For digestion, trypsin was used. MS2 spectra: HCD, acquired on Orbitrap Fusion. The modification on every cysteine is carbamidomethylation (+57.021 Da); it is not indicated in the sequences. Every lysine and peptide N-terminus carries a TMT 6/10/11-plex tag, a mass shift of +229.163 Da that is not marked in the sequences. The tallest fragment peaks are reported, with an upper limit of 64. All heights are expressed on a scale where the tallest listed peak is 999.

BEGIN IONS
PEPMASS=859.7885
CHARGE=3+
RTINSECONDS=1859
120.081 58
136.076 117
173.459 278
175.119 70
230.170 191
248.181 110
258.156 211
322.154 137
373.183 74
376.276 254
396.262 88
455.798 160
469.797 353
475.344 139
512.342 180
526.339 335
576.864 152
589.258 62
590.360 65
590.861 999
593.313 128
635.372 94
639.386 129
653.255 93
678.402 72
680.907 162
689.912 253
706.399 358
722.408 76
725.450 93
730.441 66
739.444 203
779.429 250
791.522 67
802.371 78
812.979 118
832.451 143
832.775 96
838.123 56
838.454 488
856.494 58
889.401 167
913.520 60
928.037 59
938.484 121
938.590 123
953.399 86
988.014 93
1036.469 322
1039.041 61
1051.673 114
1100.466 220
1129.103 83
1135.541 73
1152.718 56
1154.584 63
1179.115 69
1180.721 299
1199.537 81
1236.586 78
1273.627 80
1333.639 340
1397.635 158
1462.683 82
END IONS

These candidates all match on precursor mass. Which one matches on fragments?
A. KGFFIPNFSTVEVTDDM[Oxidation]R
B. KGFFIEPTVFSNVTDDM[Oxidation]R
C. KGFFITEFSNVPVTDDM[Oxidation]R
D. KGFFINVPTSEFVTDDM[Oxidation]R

B fits best. b and y ions that find a matching peak: 10 for A, 21 for B, 12 for C and 10 for D.

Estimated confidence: 0.99
Marked peaks:
- imm F, 120.081
- y1, 175.119
- intact tag, 230.170
- y2-CH4SO, 258.156
- y2, 322.154
- y3-CH4SO, 373.183
- b3++, 396.262
- b4++, 469.797
- b5++, 526.339
- y5-CH4SO, 589.258
- b6++, 590.861
- b7++, 639.386
- y5, 653.255
- b8-H2O++, 680.907
- b8++, 689.912
- b9-H2O++, 730.441
- b9++, 739.444
- b3, 791.522
- y7-CH4SO, 802.371
- b10++, 812.979
- prec-CH4SO+++, 838.454
- b11++, 856.494
- y8-CH4SO, 889.401
- b12++, 913.520
- b4, 938.590
- y8, 953.399
- y9-CH4SO, 1036.469
- b5, 1051.673
- y9, 1100.466
- y10-CH4SO, 1135.541
- a6, 1152.718
- b6, 1180.721
- y10, 1199.537
- y11-CH4SO, 1236.586
- y12-CH4SO, 1333.639
- y12, 1397.635
- y13-CH4SO, 1462.683
Looks chimeric with: EFSLPPCVDEKDVTYSYGLGSCVK/4 at m/z 860.19, with y1 376.276, y2 475.344, b3 593.313, y3 635.372, b4 706.399, y4 722.408, y5 779.429